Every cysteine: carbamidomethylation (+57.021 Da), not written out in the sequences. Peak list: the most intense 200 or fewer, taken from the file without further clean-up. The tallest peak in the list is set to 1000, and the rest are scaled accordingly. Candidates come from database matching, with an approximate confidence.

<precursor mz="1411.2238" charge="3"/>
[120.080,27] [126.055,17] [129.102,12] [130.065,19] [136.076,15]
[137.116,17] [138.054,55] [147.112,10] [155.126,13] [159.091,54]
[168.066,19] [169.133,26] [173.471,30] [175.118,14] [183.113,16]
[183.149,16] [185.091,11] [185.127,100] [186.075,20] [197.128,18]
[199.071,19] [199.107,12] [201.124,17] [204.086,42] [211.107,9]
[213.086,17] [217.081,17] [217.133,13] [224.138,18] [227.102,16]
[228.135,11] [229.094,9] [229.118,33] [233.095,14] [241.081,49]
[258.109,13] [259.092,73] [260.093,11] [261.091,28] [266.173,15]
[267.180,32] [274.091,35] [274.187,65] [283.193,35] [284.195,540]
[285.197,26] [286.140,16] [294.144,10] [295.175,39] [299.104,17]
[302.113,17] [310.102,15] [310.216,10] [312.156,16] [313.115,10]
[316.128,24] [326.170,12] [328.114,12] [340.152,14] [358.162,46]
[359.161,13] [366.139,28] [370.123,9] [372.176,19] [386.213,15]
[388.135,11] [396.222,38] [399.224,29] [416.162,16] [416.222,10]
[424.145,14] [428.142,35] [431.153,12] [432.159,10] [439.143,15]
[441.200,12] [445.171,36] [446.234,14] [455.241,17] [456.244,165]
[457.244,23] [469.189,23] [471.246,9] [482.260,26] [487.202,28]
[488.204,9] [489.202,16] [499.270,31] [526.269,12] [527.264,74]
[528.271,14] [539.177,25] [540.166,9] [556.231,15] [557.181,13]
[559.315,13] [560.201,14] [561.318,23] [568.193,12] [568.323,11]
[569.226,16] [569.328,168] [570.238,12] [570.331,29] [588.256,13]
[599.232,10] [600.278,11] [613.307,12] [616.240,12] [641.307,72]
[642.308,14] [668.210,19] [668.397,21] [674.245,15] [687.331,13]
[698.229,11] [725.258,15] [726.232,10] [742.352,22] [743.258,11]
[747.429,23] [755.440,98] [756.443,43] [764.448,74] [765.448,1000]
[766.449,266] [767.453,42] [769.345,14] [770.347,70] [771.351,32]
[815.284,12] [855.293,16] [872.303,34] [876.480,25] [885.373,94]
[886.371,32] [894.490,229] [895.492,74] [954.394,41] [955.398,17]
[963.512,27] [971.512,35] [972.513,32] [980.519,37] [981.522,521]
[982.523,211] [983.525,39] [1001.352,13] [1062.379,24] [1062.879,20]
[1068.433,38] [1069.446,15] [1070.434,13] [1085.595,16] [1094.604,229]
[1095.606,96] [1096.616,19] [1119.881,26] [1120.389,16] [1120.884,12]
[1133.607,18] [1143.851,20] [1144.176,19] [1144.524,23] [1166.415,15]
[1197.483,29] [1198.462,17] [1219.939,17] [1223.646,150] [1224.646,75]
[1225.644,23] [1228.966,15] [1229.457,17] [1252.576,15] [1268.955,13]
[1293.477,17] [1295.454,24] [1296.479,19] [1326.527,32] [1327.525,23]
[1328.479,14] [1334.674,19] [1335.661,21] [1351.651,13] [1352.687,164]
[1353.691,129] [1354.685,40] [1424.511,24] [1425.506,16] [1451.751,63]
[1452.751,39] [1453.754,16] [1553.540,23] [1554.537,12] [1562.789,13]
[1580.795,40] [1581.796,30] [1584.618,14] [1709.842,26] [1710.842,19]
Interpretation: R(+10)GATMNEDS(ph)NEEEEES(ph)ENDWEEVEELSEPVLGDVR(+10)
Probability: 0.99
PTMs: a heavy SILAC label on R1, phosphorylation on S9, phosphorylation on S16 and a heavy SILAC label on R35 | Molecular formula: C152[13C]12H253N37[15N]8O79P2S | Calculated monoisotopic mass: 4230.6525 Da | Mass error: -0.7 ppm | Explained intensity: 78% | Taxon: Homo sapiens | Measured neutral mass: 4230.650 Da | Order not shown by the fragments: R1-G2, S9-N10, E14-W20
Peak annotations:
- imm. W, 159.091
- PV-CO internal, 169.133
- LS-H2O internal, 183.113
- y1, 185.127
- PV internal, 197.128
- SE-H2O internal, 199.071
- EP-CO internal, 199.107
- LS internal, 201.124
- EV-H2O internal, 211.107
- SE internal, 217.081
- b2, 224.138
- EP internal, 227.102
- EV internal, 229.118
- TM internal, 233.095
- EE-H2O internal, 241.081
- EE internal, 259.092
- EE internal 13C, 260.093
- a3, 267.180
- y2, 284.195
- y2 13C, 285.197
- LGD internal, 286.140
- b3, 295.175
- DW internal, 302.113
- PVL internal, 310.216
- WE internal, 316.128
- EPV internal, 326.170
- EEV-H2O internal, 340.152
- EEV internal, 358.162
- EEV internal 13C, 359.161
- EEE-H2O internal, 370.123
- EEL internal, 372.176
- EEE internal, 388.135
- b4, 396.222
- y3, 399.224
- NDW internal, 416.162
- DWE internal, 431.153
- WEE internal, 445.171
- y4, 456.244
- y4 13C, 457.244
- VEEL internal, 471.246
- y9-H2O++, 482.260
- EEVE internal, 487.202
- EEVE internal 13C, 488.204
- a5, 499.270
- b5, 527.264
- b5 13C, 528.271
- DWEE internal, 560.201
- y5, 569.328
- y5 13C, 570.331
- a6, 613.307
- b6, 641.307
- b6 13C, 642.308
- y6, 668.397
- a7, 742.352
- y7-H2O, 747.429
- y7, 765.448
- y7 13C, 766.449
- y7 13C2, 767.453
- b7, 770.347
- b7 13C, 771.351
- y8-H2O, 876.480
- b8, 885.373
- b8 13C, 886.371
- y8, 894.490
- y8 13C, 895.492
- b9-H3PO4, 954.394
- b9-H3PO4 13C, 955.398
- y9-H2O, 963.512
- y9, 981.522
- y9 13C, 982.523
- y9 13C2, 983.525
- b18-H3PO4++, 1062.379
- b18-H3PO4++ 13C, 1062.879
- b10-H3PO4, 1068.433
- b10-H3PO4 13C, 1069.446
- b10-H3PO4 13C2, 1070.434
- y10, 1094.604
- y10 13C, 1095.606
- y10 13C2, 1096.616
- b19-H3PO4++, 1119.881
- b19-H3PO4++ 13C, 1120.389
- b19-H3PO4++ 13C2, 1120.884
- b10, 1166.415
- b11-H3PO4, 1197.483
- y11, 1223.646
- y11 13C, 1224.646
- y11 13C2, 1225.644
- b11, 1295.454
- b11 13C, 1296.479
- b12-H3PO4, 1326.527
- b12-H3PO4 13C, 1327.525
- y12-H2O, 1334.674
- y12-NH3, 1335.661
- y12, 1352.687
- y12 13C, 1353.691
- y12 13C2, 1354.685
- b12, 1424.511
- b12 13C, 1425.506
- y13, 1451.751
- y13 13C, 1452.751
- y13 13C2, 1453.754
- b13, 1553.540
- b13 13C, 1554.537
- y14-H2O, 1562.789
- y14, 1580.795
- y14 13C, 1581.796
- b14-H3PO4, 1584.618
- y15, 1709.842
- y15 13C, 1710.842

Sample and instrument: The sample analysed here came from Homo sapiens. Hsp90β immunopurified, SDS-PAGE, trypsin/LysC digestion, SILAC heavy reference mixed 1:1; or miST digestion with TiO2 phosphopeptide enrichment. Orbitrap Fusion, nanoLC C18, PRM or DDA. Instrument | Orbitrap Fusion.